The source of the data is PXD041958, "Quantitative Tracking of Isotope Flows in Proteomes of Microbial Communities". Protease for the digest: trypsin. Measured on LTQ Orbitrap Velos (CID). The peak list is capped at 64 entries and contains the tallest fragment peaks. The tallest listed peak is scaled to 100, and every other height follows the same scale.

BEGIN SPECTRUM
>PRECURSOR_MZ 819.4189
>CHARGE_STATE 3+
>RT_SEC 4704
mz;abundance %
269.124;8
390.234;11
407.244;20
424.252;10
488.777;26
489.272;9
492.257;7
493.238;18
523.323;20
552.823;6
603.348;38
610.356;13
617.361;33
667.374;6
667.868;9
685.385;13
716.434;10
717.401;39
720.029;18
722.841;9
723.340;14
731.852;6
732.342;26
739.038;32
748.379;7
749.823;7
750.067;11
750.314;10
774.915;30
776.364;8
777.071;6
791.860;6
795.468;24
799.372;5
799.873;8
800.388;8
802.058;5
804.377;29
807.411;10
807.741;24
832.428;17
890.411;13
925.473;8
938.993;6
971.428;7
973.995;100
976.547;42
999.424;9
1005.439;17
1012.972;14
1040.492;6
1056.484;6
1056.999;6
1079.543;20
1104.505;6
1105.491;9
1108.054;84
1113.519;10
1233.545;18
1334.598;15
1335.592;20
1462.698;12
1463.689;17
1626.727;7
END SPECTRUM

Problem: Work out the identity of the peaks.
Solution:
- y(18)++, 973.995
- y(21)++, 1108.054
- y(10)+, 976.547
- y(14)++, 717.401
- y(12)++, 603.348
- y(7)+, 617.361
- y(21)+++, 739.038
- y(15)++, 774.915
- y(10)++, 488.777
- b(13)-NH3++, 732.342
- y(9)-H2O+, 795.468
- y(9)++, 407.244
- internal PVGAVV, 523.323
- b(12)-NH3+, 1335.592
- y(20)++, 1079.543
- b(5)-NH3+, 493.238
- b(11)-H2O+, 1233.545
- y(20)+++, 720.029
- y(16)++, 832.428
- b(9)-H2O+, 1005.439
- b(13)-NH3+, 1463.689
- b(12)-H2O+, 1334.598
- b(8)-H2O+, 890.411
- b(13)-H2O+, 1462.698
- y(4)+, 390.234
- y(8)+, 716.434
- internal PVGAV, 424.252
- b(10)-NH3+, 1105.491
- y(13)++, 667.868
- b(7)-NH3+, 776.364
- internal GPN, 269.124
- y(17)++, 925.473
- b(14)-NH3+, 1626.727
- b(5)-H2O+, 492.257
- b(10)-H2O+, 1104.505
- b(13)-H2O++, 731.852
- y(11)++, 552.823

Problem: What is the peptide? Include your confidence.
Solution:
1. QLGPNPWDDVETKYPVGAVVSGK	99%